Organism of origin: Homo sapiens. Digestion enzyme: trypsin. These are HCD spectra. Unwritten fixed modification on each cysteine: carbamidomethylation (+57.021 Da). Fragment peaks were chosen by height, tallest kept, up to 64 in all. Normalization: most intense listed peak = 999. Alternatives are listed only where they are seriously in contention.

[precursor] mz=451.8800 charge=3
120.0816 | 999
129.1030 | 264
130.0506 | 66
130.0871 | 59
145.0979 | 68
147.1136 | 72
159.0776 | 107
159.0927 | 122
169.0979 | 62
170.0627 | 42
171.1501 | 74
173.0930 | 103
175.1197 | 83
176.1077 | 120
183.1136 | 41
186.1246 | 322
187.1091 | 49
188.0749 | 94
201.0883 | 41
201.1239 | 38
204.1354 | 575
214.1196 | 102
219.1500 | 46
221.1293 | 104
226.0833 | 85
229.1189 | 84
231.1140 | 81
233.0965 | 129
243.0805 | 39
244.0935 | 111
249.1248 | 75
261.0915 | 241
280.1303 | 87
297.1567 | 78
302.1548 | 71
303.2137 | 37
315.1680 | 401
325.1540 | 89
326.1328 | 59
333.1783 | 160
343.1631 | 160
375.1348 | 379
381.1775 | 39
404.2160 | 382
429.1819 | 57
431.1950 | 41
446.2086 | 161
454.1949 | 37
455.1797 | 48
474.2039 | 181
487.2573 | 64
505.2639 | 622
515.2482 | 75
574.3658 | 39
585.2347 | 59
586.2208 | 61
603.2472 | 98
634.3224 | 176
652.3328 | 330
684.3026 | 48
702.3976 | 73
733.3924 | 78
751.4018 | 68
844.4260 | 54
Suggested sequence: MENVEVFTAEGK
P(correct): 90%
Not ruled out: n/a
Share of listed intensity explained: 81%
Bonds covered: 10 of 11
Protein match: Histone-lysine N-methyltransferase SMYD1 (SMYD1, Q8NB12)
Location: 6-17
Species: Homo sapiens
Measured neutral mass: 1352.618 Da
Fragment assignments:
120.0816 | 999 (imm. F)
129.1030 | 264 (y1-H2O)
130.0506 | 66 (unknown)
130.0871 | 59 (y1-NH3)
145.0979 | 68 (internal-TA-CO)
147.1136 | 72 (y1)
159.0776 | 107 (unknown)
159.0927 | 122 (unknown)
169.0979 | 62 (unknown)
170.0627 | 42 (unknown)
171.1501 | 74 (unknown)
173.0930 | 103 (internal-TA)
175.1197 | 83 (unknown)
176.1077 | 120 (unknown)
183.1136 | 41 (unknown)
186.1246 | 322 (y2-H2O)
187.1091 | 49 (y2-NH3)
188.0749 | 94 (unknown)
201.0883 | 41 (internal-AE)
201.1239 | 38 (internal-VE-CO)
204.1354 | 575 (y2)
214.1196 | 102 (internal-NV)
219.1500 | 46 (unknown)
221.1293 | 104 (internal-FT-CO)
226.0833 | 85 (internal-EN-H2O)
229.1189 | 84 (internal-VE)
231.1140 | 81 (internal-FT-H2O)
233.0965 | 129 (a2)
243.0805 | 39 (b2-H2O)
244.0935 | 111 (internal-EN)
249.1248 | 75 (internal-FT)
261.0915 | 241 (b2)
280.1303 | 87 (unknown)
297.1567 | 78 (unknown)
302.1548 | 71 (unknown)
303.2137 | 37 (unknown)
315.1680 | 401 (y3-H2O)
325.1540 | 89 (internal-ENV-H2O)
326.1328 | 59 (unknown)
333.1783 | 160 (y3)
343.1631 | 160 (internal-ENV)
375.1348 | 379 (b3)
381.1775 | 39 (unknown)
404.2160 | 382 (y4)
429.1819 | 57 (unknown)
431.1950 | 41 (unknown)
446.2086 | 161 (parent-NH3+++)
454.1949 | 37 (unknown)
455.1797 | 48 (unknown)
474.2039 | 181 (b4)
487.2573 | 64 (y5-H2O)
505.2639 | 622 (y5)
515.2482 | 75 (unknown)
574.3658 | 39 (unknown)
585.2347 | 59 (b5-H2O)
586.2208 | 61 (b5-NH3)
603.2472 | 98 (b5)
634.3224 | 176 (y6-H2O)
652.3328 | 330 (y6)
684.3026 | 48 (b6-H2O)
702.3976 | 73 (unknown)
733.3924 | 78 (y7-H2O)
751.4018 | 68 (y7)
844.4260 | 54 (unknown)